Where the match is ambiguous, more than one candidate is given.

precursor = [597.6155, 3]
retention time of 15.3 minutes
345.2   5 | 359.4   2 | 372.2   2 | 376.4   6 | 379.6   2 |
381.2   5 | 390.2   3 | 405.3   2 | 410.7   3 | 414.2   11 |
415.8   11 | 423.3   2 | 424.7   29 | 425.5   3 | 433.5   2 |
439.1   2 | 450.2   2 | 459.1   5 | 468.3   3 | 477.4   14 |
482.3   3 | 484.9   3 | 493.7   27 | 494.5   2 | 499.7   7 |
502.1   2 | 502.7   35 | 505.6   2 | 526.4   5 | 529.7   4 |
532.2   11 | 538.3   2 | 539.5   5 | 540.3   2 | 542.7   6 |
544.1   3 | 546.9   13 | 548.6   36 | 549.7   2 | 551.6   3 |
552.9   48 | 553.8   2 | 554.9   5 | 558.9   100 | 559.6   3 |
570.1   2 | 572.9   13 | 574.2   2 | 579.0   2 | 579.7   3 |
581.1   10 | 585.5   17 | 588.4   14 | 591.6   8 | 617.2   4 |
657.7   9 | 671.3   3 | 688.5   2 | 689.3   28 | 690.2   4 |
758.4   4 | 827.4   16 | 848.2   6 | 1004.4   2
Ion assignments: y1 at 376.4 | y2 at 477.4 | y4 at 689.3 | b3 at 617.2 | b6 at 848.2 | b6 2+ at 424.7 | b7 2+ at 468.3 | b10 2+ at 657.7 | y5-H3PO4 at 758.4 | y6-H3PO4 2+ at 423.3 | b6-H2O 2+ at 415.8 | b8-H3PO4 at 1004.4 | b8-H3PO4 2+ at 502.7 | y4 13C at 690.2
Best hit: (tmt)-YSHSGSSS(ph)PDTK(tmt)
Confidence: high
Alternatives: -
Modifications: a TMT 6/10/11-plex tag on the N-terminus, phosphorylation on S8 and a TMT 6/10/11-plex tag on K12
Precursor mass error: -2.4 ppm
Cleavages seen: 6 of 11

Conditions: The biological source of the sample is Homo sapiens. Sample conditions: strain: HEK293T; material: cells; extract: phosphopeptide enrichment (Fe-NTA); fraction: 1. The proteins had been digested by trypsin. How were the spectra acquired? On Orbitrap Fusion Lumos, using CID. The fragment scans are low resolution (about ±0.5 m/z).